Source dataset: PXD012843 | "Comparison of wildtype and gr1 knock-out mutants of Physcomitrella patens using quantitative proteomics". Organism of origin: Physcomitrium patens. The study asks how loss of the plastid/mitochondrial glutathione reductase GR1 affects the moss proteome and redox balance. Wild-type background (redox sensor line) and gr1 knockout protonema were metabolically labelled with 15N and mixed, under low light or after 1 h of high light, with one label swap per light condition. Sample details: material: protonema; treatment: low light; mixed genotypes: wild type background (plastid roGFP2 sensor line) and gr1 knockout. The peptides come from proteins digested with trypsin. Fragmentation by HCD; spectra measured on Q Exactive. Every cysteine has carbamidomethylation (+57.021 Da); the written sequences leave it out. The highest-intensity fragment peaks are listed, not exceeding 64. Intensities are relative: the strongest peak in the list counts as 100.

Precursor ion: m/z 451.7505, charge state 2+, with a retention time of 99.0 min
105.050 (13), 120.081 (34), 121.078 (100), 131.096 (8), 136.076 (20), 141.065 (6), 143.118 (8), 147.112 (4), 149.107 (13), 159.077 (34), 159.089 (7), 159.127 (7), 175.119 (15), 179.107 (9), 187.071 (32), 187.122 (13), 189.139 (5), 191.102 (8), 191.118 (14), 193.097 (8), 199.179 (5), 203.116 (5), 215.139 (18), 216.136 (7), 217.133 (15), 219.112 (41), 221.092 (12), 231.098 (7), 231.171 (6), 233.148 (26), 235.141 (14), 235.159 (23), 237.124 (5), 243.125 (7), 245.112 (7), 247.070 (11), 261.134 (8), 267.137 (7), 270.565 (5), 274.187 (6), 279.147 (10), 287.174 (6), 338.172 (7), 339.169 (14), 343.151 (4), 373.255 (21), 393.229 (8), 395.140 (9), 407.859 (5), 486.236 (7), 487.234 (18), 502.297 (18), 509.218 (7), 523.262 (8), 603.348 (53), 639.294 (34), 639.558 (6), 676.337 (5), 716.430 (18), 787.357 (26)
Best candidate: DALTEVVR - moderate, 65%; else DAITEVVR - very weak, 35%
Precursor neutral mass: 901.486 Da
Annotated peaks (best match): 603.348 (y5) | 159.077 (a2) | 187.071 (b2) | 373.255 (y3) | 502.297 (y4) | 716.430 (y6) | 175.119 (y1) | 274.187 (y2)